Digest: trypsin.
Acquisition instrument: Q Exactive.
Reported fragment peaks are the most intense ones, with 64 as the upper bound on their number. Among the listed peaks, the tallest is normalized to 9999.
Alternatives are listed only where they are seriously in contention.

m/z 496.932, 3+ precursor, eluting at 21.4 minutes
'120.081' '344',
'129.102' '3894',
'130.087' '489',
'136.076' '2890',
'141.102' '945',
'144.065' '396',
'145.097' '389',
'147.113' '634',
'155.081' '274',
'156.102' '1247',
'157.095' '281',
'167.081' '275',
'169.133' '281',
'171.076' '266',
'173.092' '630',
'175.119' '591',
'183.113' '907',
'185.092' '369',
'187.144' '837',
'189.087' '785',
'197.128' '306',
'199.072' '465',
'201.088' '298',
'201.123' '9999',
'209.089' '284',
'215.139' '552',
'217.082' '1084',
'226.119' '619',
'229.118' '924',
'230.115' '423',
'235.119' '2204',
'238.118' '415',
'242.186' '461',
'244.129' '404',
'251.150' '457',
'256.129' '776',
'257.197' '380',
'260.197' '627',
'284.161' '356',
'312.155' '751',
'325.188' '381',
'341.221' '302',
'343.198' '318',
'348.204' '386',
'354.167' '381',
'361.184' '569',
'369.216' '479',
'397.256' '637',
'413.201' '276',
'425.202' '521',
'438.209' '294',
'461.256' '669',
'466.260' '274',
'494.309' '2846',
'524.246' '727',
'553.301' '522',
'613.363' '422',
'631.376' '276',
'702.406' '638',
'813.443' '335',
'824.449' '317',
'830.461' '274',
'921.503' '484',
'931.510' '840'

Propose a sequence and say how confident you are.
DIDTLTQAHPHLK (prob. 0.99)

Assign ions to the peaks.
129.102 [y1-H2O], 130.087 [y1-NH3], 147.113 [y1], 201.123 [a2], 229.118 [b2], 242.186 [y2-H2O], 260.197 [y2], 325.188 [internal LTQ-H2O], 343.198 [internal LTQ], 348.204 [internal PHL], 397.256 [y3], 438.209 [internal TQAH], 466.260 [y8 2+], 494.309 [y4], 702.406 [y6], 813.443 [y7-NH3], 830.461 [y7], 931.510 [y8]

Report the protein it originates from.
Acetyl-CoA synthetase-like protein (CC77DRAFT_929082, A0A177DX01, Alternaria alternata), residues 225 to 237 (other genes whose proteins hold it: 1).